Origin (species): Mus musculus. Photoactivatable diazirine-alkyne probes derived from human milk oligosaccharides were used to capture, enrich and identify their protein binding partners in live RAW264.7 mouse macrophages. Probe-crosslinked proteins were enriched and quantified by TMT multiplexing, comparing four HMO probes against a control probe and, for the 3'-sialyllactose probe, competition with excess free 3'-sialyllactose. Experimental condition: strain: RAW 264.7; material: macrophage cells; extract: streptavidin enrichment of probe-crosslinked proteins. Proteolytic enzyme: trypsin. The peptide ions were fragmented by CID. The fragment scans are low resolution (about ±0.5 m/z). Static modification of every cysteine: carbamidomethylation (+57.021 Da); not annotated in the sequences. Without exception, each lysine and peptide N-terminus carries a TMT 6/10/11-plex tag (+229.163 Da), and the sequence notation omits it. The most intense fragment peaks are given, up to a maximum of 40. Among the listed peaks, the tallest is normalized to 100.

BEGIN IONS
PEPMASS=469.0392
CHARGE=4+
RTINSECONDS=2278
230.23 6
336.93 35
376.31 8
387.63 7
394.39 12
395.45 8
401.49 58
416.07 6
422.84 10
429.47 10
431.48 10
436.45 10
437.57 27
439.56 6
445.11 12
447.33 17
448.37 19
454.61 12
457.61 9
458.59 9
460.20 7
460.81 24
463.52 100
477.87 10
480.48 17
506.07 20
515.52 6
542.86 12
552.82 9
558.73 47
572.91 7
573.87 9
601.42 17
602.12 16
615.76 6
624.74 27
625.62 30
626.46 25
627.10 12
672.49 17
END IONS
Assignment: KLSGDLEAGAPK, probable, 95%
Formula: C75[13C]12H148N17[15N]3O24 | Mass error: -0.6 ppm | Matched intensity: 25% | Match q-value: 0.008 | Protein: Treacle protein (Tcof1, O08784) | Precursor neutral mass: 1872.128 Da | Order taken from the database: K1-S3, G9-P11
Peak identities:
* 376.31 = y(1)
* 601.42 = y(4)
* 336.93 = y(5)++
* 401.49 = y(6)++
* 515.52 = y(8)++
* 394.39 = b(3)++
* 422.84 = b(4)++
* 480.48 = b(5)++
* 672.49 = y(5) or a(2)